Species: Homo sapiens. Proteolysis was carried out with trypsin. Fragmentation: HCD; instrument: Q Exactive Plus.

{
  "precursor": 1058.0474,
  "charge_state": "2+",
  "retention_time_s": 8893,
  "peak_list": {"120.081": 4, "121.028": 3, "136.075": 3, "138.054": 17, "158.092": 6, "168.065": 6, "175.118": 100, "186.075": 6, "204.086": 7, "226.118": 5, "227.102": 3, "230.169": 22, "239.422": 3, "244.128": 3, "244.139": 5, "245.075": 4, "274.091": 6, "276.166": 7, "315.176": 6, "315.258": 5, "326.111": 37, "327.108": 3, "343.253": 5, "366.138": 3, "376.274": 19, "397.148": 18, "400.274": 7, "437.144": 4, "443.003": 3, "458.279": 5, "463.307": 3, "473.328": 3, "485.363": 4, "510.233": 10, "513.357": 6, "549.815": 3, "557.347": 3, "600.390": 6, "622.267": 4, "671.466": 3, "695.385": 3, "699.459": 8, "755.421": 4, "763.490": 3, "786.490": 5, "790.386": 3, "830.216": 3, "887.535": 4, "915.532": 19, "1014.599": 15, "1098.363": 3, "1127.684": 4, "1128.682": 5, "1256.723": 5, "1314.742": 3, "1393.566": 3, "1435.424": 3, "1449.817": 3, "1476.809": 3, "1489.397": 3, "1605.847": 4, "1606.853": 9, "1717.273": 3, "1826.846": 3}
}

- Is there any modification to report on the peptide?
  Yes, this peptide carries a TMT 6/10/11-plex tag on the N-terminus and trioxidation on C16.

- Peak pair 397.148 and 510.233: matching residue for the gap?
  gap=113.085; residue=leucine or isoleucine (L/I); residue mass=113.084

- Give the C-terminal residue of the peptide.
  R (arginine).

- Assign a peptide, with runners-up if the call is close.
  [TMT6plex]-IGLSVSEVIEGYEIAC[Trioxidation]R (confidence 90%)

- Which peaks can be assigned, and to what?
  {"175.118": "y1+", "326.111": "y2+", "397.148": "y3+", "510.233": "y4+", "343.253": "b1+", "400.274": "b2+", "513.357": "b3+", "600.390": "b4+", "699.459": "b5+", "786.490": "b6+", "915.532": "b7+", "1014.599": "b8+", "1127.684": "b9+", "1256.723": "b10+", "1476.809": "b12+", "1605.847": "b13+", "158.092": "y1-NH3+", "315.258": "a1+", "485.363": "a3+", "671.466": "a5+", "887.535": "a7+", "136.075": "Imm-Y", "230.169": "tag ion", "1128.682": "b9+ iso1"}

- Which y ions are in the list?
  y1, y2, y3 and y4.